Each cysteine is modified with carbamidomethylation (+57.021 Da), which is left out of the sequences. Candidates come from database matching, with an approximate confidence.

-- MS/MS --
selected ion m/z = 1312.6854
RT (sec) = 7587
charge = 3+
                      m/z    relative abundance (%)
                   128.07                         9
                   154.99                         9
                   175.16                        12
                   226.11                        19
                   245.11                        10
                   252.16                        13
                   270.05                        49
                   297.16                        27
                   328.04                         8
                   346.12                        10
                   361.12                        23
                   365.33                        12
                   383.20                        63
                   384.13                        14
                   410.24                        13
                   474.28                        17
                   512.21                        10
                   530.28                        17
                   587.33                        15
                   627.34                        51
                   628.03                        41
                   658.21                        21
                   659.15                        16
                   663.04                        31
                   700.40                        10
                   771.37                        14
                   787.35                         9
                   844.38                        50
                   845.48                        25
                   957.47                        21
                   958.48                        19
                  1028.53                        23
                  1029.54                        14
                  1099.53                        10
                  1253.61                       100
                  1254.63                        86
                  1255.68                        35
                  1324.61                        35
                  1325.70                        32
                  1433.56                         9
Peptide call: [Acetyl]-LNLFQLSAHPGIVQEGYDETDEIAPGAALGSLLLSVR
Posterior probability: 0.85
Runners-up: -
PTMs: acetylation on the N-terminus; Chemical formula: C176H279N45O57; Theoretical neutral mass: 3935.0316 Da; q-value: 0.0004; Protein match: Putative major capsid protein (SPN3US_0075, G5DEG8); Species: Salmonella phage
Ion assignments: [(128.07, "a1"), (175.16, "y1"), (252.16, "b2-H2O"), (270.05, "b2"), (361.12, "y3"), (383.20, "b3"), (384.13, "b3 M+1"), (474.28, "y4"), (512.21, "b4-H2O"), (530.28, "b4"), (587.33, "y5"), (627.34, "y13 2+"), (658.21, "b5"), (663.04, "y14 2+"), (700.40, "y6"), (771.37, "b6"), (787.35, "y7"), (844.38, "y8"), (957.47, "y9"), (1028.53, "y10"), (1029.54, "y10 M+1"), (1099.53, "y11"), (1253.61, "y13"), (1254.63, "y13 M+1"), (1324.61, "y14"), (1325.70, "y14 M+1")]

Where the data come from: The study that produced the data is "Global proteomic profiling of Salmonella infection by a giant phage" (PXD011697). The material is from Salmonella phage SPN3US. Conditions of this sample: material: cells; medium: M9CA medium with glucose. Enzyme: trypsin. The instrument used was Orbitrap Fusion Lumos. The fragment scans are low resolution (about ±0.5 m/z).